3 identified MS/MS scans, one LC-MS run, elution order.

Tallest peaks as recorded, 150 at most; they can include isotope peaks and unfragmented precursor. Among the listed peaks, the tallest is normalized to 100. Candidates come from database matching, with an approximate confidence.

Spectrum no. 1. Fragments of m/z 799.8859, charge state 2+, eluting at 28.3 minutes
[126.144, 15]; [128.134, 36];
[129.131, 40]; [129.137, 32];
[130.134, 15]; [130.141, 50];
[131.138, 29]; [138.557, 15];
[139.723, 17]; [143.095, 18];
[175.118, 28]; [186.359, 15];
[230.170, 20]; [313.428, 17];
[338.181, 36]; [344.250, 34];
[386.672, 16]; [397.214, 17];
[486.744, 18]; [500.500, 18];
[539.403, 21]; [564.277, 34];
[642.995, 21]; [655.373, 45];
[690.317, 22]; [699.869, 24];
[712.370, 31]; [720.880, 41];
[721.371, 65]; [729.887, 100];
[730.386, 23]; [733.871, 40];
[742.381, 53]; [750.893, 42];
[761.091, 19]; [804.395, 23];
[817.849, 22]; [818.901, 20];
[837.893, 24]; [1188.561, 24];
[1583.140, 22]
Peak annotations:
175.118,y1
338.181,y2
564.277,y4
655.373,b4
690.317,y6-H3PO4
750.893,precursor-H3PO4 2+
230.170,tag ion
128.134,tag reporter
129.131,tag reporter
129.137,tag reporter
130.134,tag reporter
130.141,tag reporter
131.138,tag reporter
Peptide matches:
1) (+229.16)-RGPDRGS(+79.97)PEYR [0.99]
Error: +0.5 ppm
Cleavages seen: 4 of 10
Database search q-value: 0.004

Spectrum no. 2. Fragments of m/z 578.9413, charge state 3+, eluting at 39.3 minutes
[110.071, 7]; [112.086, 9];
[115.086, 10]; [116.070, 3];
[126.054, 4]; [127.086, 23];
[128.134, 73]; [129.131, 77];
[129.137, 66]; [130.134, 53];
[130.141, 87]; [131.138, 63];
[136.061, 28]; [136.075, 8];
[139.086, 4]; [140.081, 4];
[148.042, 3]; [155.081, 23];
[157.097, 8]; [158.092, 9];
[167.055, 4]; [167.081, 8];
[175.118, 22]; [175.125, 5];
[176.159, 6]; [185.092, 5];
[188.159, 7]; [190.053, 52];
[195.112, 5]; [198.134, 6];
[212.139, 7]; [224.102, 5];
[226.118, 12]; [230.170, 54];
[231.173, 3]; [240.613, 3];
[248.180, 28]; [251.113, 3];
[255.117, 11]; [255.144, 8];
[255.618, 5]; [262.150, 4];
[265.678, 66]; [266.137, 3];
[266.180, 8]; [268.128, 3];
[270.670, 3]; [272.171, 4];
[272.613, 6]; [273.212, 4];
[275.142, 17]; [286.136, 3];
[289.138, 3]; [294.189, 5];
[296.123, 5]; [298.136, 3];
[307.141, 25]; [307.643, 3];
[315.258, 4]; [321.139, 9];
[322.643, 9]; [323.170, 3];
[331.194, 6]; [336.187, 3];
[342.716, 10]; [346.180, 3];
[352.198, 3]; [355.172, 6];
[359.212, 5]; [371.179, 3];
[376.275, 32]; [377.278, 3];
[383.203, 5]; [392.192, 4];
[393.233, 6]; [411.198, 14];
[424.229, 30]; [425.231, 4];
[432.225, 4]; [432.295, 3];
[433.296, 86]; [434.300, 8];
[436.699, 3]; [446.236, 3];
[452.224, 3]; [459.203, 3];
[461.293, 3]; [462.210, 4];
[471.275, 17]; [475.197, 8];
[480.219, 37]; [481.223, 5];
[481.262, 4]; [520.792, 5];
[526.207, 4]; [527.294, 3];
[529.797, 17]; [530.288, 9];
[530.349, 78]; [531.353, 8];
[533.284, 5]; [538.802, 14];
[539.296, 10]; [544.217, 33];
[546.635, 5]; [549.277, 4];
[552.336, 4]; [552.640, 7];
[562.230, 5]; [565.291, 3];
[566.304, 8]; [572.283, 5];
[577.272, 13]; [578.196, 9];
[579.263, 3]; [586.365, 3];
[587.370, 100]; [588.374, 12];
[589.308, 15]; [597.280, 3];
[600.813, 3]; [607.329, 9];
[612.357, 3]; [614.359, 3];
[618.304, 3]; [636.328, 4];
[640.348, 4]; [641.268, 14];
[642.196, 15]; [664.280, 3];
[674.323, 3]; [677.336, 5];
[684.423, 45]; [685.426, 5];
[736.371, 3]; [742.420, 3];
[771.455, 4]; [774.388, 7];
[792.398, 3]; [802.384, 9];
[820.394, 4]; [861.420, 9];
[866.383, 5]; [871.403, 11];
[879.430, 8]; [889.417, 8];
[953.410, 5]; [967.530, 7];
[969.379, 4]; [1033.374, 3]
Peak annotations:
376.275,y1
433.296,y2
530.349,y3
265.678,y3 2+
587.370,y4
294.189,y4 2+
684.423,y5
342.716,y5 2+
771.455,y6
190.053,b1
475.197,b3
642.196,b4
538.802,y9-NH3 2+
411.198,b3-CH4SO
544.217,b4-H3PO4
578.196,b4-CH4SO
272.613,b4-H3PO4 2+
641.268,b5-H3PO4
321.139,b5-H3PO4 2+
866.383,b7-H3PO4
953.410,b8-H3PO4
1033.374,b8-H2O
127.086,internal PG-CO
155.081,internal PG
157.097,internal SP-CO
167.081,internal SP-H2O
185.092,internal SP
195.112,internal PP
226.118,internal PQ
323.170,internal PPQ
112.086,imm R-NH3
230.170,tag ion
128.134,tag reporter
129.131,tag reporter
129.137,tag reporter
130.134,tag reporter
130.141,tag reporter
131.138,tag reporter
231.173,tag ion isotope
266.180,y3 2+ isotope
377.278,y1 isotope
434.300,y2 isotope
531.353,y3 isotope
588.374,y4 isotope
685.426,y5 isotope
Peptide matches:
1) (+42.01)-M(+15.99)ERS(+79.97)PPQSPGPGK(+229.16) [0.99]
Error: +0.6 ppm
Cleavages seen: 9 of 12
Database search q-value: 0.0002

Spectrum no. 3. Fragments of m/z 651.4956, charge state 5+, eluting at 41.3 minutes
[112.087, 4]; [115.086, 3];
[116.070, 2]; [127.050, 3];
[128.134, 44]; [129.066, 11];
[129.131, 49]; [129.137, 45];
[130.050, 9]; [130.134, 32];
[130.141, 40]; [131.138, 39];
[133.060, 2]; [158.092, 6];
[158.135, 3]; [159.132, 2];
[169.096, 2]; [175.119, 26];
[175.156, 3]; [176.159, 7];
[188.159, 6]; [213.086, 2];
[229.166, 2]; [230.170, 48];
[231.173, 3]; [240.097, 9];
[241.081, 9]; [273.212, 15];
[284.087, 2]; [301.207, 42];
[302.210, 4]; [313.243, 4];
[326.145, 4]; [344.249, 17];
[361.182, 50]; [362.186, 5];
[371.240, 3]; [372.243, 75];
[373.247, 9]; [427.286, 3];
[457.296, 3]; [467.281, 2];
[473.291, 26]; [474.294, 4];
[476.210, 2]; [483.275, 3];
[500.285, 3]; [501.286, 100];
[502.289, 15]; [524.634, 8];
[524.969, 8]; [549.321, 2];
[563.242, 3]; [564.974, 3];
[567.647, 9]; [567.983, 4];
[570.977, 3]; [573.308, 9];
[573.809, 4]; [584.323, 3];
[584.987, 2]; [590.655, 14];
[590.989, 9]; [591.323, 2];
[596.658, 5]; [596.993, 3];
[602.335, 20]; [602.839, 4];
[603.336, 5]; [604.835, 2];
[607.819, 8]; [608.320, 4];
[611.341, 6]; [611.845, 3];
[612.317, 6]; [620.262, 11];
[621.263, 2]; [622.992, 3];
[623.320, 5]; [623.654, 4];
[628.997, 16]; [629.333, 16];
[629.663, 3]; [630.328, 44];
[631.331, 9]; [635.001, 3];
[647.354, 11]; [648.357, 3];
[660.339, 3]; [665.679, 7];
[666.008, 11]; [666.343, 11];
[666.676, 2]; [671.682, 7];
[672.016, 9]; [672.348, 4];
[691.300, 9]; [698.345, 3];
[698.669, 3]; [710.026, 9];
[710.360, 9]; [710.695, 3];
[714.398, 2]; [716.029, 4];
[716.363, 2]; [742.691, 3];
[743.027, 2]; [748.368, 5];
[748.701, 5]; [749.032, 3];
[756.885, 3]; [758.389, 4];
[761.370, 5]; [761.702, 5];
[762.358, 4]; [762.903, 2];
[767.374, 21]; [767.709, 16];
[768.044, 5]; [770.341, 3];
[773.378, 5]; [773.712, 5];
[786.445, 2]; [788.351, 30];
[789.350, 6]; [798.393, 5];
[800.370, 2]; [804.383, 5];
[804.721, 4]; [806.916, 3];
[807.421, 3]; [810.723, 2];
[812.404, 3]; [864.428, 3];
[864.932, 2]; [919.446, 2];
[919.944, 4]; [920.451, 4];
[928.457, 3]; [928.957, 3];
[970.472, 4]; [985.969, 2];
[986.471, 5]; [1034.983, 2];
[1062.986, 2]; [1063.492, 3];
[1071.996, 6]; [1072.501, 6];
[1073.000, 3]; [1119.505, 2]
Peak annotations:
175.119,y1
361.182,y3
476.210,y4
563.242,y5
620.262,y6
691.300,y7
788.351,y8
573.308,y9 2+
301.207,b1
372.243,b2
501.286,b3
630.328,b4
758.389,b5
158.092,y1-NH3
770.341,y8-H2O
607.819,y10-H3PO4 2+
786.445,y11-H3PO4 2+
483.275,b3-H2O
612.317,b4-H2O
273.212,a1
344.249,a2
473.291,a3
602.335,a4
129.066,internal AG
169.096,internal PA
112.087,imm R-NH3
230.170,tag ion
128.134,tag reporter
129.131,tag reporter
129.137,tag reporter
130.134,tag reporter
130.141,tag reporter
131.138,tag reporter
231.173,tag ion isotope
302.210,b1 isotope
362.186,y3 isotope
373.247,b2 isotope
474.294,a3 isotope
502.289,b3 isotope
573.809,y9 2+ isotope
603.336,a4 isotope
608.320,y10-H3PO4 2+ isotope
621.263,y6 isotope
631.331,b4 isotope
789.350,y8 isotope
Peptide matches:
1) (+229.16)-AAEEQGDDQDS(+79.97)EK(+229.16)S(+79.97)K(+229.16)PAGSDGER [0.99]
Error: -0.4 ppm
Cleavages seen: 13 of 22
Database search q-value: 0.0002

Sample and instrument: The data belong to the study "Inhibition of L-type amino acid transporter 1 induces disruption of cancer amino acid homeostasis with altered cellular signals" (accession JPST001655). The origin of the sample is Homo sapiens. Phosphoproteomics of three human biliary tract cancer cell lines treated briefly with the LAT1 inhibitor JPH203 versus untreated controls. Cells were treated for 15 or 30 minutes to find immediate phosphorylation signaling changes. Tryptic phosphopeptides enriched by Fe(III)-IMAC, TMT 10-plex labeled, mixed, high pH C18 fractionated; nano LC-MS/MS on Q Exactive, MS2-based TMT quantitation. Sample details: material: biliary tract cancer cells; strain: KKU-100; time: 30 min; extract: Fe(III)-IMAC phosphopeptide enrichment. The peptides come from proteins digested with trypsin. Tandem mass spectra were obtained on Q Exactive.